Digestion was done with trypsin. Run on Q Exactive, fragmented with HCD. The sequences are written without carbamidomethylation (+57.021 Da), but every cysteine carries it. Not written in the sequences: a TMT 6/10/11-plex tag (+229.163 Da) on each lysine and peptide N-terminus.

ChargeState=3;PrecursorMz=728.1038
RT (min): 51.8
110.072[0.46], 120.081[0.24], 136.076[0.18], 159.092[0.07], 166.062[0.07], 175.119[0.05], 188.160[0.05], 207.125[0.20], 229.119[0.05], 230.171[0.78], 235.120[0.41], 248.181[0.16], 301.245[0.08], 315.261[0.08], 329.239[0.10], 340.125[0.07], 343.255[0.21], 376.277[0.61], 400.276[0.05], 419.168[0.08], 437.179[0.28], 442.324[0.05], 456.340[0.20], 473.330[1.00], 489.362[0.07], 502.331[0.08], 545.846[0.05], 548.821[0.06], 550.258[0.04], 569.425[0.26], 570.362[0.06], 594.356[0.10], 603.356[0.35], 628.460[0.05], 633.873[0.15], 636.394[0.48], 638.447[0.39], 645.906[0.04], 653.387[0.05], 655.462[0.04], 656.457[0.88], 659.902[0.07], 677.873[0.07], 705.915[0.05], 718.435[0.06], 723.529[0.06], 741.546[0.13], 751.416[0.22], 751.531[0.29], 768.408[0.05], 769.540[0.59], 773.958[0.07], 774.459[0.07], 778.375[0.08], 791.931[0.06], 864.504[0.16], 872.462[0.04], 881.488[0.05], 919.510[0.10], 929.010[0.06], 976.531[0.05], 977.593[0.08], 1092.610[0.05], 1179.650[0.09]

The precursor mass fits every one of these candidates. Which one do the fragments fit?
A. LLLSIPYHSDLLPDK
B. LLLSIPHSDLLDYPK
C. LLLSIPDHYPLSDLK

Result: B, LLLSIPHSDLLDYPK. For the b and y ions, the match counts are 6 for A, 18 for B and 7 for C.

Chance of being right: 0.99
Peak labels: {"110.072": "immonium H", "136.076": "immonium Y", "207.125": "int. PH-CO", "229.119": "int. DL", "230.171": "tag ion", "235.120": "int. PH", "315.261": "a1", "340.125": "int. HSD", "343.255": "b1", "376.277": "y1", "437.179": "int. PHSD", "456.340": "b2", "473.330": "y2", "502.331": "b7++", "545.846": "b8++", "569.425": "b3", "594.356": "b9-H2O++", "603.356": "b9++", "628.460": "a4", "636.394": "y3", "638.447": "b4-H2O", "656.457": "b4", "659.902": "b10++", "741.546": "a5", "751.416": "y4", "751.531": "b5-H2O", "769.540": "b5", "773.958": "b12++", "774.459": "b12++ isotope", "864.504": "y5", "977.593": "y6", "1092.610": "y7", "1179.650": "y8"}